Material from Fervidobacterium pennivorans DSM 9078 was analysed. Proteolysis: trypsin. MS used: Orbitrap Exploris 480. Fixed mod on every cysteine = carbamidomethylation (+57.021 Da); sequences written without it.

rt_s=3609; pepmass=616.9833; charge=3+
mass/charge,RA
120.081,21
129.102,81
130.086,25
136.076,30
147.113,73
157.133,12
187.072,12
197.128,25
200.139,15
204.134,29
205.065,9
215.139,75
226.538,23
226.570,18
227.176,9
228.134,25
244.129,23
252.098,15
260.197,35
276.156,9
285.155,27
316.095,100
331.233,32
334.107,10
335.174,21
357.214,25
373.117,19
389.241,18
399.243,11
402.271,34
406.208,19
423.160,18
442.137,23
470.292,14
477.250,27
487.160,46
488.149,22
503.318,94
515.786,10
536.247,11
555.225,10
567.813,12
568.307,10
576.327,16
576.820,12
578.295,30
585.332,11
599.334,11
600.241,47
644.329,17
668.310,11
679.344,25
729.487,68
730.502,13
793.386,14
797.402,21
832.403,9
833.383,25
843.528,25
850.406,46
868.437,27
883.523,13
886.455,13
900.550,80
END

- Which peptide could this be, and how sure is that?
  EITDKLDALGNTTAAMGK
Probability correct: 99%

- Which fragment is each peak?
  129.10  y1-H2O
130.09  y1-NH3
147.11  y1
204.13  y2
215.14  a2
244.13  internal TAA
285.16  internal LGN
335.17  y3
357.21  internal DKL
406.21  y4
477.25  y5
578.30  y6
679.34  y7
793.39  y8
797.40  b7-H2O
832.40  y9-H2O
833.38  y9-NH3
850.41  y9
868.44  b8-H2O
886.46  b8
Another precursor seems to contribute: EGM(ox)GNIITAALK (2+, m/z 617.33): b2 187.07, y2 260.20, y3 331.23, b3 334.11, y4 402.27, y5 503.32, y7 729.49, y8 843.53, y9 900.55